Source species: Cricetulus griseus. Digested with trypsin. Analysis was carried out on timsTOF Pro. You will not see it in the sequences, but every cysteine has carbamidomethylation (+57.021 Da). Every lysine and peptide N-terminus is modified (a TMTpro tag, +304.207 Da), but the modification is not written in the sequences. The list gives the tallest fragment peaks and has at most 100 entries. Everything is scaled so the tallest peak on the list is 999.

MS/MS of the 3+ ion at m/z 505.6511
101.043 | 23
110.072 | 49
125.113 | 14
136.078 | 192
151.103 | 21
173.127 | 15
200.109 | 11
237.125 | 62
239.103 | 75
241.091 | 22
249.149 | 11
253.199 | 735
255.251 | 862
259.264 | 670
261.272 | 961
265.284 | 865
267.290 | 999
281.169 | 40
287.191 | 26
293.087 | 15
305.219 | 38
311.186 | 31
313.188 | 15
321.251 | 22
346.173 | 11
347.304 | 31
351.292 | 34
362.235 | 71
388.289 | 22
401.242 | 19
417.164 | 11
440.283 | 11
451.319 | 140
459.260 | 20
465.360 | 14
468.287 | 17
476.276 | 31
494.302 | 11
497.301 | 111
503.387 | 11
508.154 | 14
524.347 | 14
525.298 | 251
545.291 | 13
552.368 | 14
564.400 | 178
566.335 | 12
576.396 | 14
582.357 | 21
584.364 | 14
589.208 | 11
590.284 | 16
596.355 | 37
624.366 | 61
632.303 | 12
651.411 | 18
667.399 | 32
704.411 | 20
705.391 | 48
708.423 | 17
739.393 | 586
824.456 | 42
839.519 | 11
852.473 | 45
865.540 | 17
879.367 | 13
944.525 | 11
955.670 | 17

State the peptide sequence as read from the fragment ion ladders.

With m/z 505.6511 and charge 3+, the precursor has a neutral mass of 1513.931 Da.

Start at 1.007 (a proton) and follow the b series from the N-terminus:
b1 362.235: +361.228 = G with the terminal +304.21
b2 525.298: +163.063 = Y
b3 624.366: +99.068 = V
b4 739.393: +115.027 = D
b5 852.473: +113.080 = L/I
From the final b ion to the full peptide (MH+, water subtracted): 644.46 = unidentified residues

These steps get as far as GYVDL<gap 644.46>, leaving the gaps open. Mass does not tell L from I, so L stands for either.

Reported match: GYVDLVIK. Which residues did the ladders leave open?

The gap of 644.46 is VIK[TMTpro], calculated 644.455.
Peptide mass: 1513.937 Da (calculated).

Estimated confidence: very strong, 99%
Annotation:
| m/z | ion |
|---|---|
| 362.235 | b1 |
| 451.319 | y1 |
| 497.301 | a2 |
| 525.298 | b2 |
| 564.400 | y2 |
| 624.366 | b3 |
| 739.393 | b4 |
| 852.473 | b5 |